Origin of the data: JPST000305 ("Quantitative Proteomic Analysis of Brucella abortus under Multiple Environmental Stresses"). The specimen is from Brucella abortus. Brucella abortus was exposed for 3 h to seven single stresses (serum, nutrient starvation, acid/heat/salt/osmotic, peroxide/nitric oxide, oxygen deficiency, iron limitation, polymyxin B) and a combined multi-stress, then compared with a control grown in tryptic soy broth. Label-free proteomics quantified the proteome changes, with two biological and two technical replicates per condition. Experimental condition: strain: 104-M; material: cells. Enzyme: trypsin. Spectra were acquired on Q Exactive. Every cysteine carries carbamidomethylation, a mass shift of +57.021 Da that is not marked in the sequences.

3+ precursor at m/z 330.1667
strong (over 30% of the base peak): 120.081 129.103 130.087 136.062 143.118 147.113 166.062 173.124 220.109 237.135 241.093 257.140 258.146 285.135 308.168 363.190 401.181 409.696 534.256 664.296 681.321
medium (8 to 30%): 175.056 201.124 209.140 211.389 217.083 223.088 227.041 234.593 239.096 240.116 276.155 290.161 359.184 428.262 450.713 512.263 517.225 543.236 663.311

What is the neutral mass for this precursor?
First m/z − 1.00728, then × 3: 987.478 Da.

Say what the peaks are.
120.081 -> Imm-F; 129.103 -> y1-H2O; 130.087 -> y1-NH3; 143.118 -> a2; 147.113 -> y1; 209.140 -> internal VH-CO; 217.083 -> internal SE; 237.135 -> internal VH; 257.140 -> internal HF-CO; 258.146 -> y2-H2O; 276.155 -> y2; 285.135 -> internal HF; 290.161 -> b3-H2O; 308.168 -> b3; 363.190 -> y3; 401.181 -> y7-NH3^2; 409.696 -> y7^2; 450.713 -> y8-NH3^2; 512.263 -> b5; 517.225 -> y5-NH3; 534.256 -> y5; 663.311 -> y6-H2O; 664.296 -> y6-NH3; 681.321 -> y6

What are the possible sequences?
AVHFGNSEK [99%]